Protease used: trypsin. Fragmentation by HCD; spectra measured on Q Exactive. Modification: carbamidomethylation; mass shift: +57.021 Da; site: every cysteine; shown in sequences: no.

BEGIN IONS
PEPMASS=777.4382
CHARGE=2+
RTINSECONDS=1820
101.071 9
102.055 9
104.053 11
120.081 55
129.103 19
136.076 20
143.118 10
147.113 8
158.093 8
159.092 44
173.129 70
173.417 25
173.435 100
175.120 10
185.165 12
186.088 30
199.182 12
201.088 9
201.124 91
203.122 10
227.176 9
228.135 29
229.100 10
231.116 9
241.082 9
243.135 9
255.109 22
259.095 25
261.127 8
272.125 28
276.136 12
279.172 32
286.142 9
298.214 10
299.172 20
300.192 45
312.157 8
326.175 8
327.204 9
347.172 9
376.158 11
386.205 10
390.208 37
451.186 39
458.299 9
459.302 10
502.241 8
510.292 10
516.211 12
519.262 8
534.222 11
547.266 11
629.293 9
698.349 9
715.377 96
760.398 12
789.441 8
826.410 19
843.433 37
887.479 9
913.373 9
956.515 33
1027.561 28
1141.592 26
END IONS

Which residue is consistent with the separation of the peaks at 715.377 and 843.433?
Measured gap 128.056 versus residue mass 128.059: a match to glutamine (Q).

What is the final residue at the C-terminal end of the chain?
R = arginine.

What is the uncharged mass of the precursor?
By the relation M = (m/z − 1.00728) × 2, M is 1552.862 Da.

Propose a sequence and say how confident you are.
SLVINAIQPLDQSR (firm, 99%)

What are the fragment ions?
ion	m/z
imm. Q	101.071
y(1)-NH3+	158.093
a(2)+	173.129
y(1)+	175.120
b(2)+	201.124
internal-INA	299.172
b(3)+	300.192
internal-VIN	327.204
y(3)+	390.208
b(5)-NH3+	510.292
y(6)-NH3+	698.349
y(6)+	715.377
y(7)-NH3+	826.410
y(7)+	843.433
y(8)+	956.515
y(9)+	1027.561
y(10)+	1141.592

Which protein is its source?
Prefoldin subunit 2 (PFD2, Q9LJ98), residues 48 to 61.

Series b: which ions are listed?
b2 and b3.

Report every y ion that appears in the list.
y1, y3, y6, y7, y8, y9 and y10.